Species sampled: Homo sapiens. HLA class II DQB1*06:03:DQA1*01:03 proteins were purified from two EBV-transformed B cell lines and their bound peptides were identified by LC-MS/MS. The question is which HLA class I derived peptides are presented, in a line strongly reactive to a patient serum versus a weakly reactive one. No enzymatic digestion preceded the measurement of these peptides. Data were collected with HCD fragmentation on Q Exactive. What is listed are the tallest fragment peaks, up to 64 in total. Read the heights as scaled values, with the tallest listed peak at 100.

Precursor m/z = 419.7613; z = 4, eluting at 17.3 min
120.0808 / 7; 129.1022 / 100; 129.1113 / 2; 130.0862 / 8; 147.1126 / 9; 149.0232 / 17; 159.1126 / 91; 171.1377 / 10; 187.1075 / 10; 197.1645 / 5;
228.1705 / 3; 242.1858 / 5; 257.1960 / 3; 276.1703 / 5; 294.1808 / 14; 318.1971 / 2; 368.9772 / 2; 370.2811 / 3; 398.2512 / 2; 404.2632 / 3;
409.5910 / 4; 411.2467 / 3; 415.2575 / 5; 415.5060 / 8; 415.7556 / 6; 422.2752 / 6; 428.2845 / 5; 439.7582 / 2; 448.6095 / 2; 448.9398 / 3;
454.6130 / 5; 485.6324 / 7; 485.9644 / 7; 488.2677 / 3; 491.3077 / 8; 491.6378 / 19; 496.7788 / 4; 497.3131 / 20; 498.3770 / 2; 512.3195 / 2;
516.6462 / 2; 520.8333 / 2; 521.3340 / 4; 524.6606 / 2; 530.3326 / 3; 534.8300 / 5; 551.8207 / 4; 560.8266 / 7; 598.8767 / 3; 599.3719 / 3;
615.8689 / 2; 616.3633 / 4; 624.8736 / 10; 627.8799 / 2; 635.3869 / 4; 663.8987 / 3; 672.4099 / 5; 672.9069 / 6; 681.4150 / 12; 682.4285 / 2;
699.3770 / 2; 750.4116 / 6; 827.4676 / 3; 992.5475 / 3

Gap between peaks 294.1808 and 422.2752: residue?
Delta = 128.0944; match: lysine (K) (residue mass 128.0950).

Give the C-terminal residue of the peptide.
Lysine, K.

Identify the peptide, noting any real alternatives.
SVKIKKNKDNVKFK (99%)

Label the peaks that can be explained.
mz,ion
120.0808,immonium F
129.1022,y_1-18
130.0862,y_1-17
147.1126,y_1
159.1126,a_2
187.1075,b_2
228.1705,VK internal
242.1858,KI internal
257.1960,KK internal
276.1703,y_2-18
294.1808,y_2
318.1971,y_5(2+)
370.2811,KIK internal
404.2632,y_3-18
415.2575,p-18(4+)
415.5060,p-17(4+)
415.7556,p-17(4+)+i
422.2752,y_3
428.2845,b_4
439.7582,y_7(2+)
454.6130,y_11(3+)
488.2677,y_8-17(2+)
496.7788,y_8(2+)
497.3131,y_12(3+)
498.3770,KIKK internal
512.3195,b_9-18(2+)
530.3326,y_13(3+)
551.8207,y_9-18(2+)
560.8266,y_9(2+)
615.8689,y_10-18(2+)
616.3633,y_10-17(2+)
624.8736,y_10(2+)
627.8799,b_11(2+)
635.3869,y_5
672.4099,y_11-18(2+)
672.9069,y_11-17(2+)
681.4150,y_11(2+)
750.4116,y_6
992.5475,y_8

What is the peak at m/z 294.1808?
The identity of the m/z 294.1808 peak is y_2: the last 2 residues (FK), charge 1+.

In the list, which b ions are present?
b2, b4 and b11.

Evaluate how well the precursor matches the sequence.
m/z (calc) = 419.7609; error = +1.0 ppm.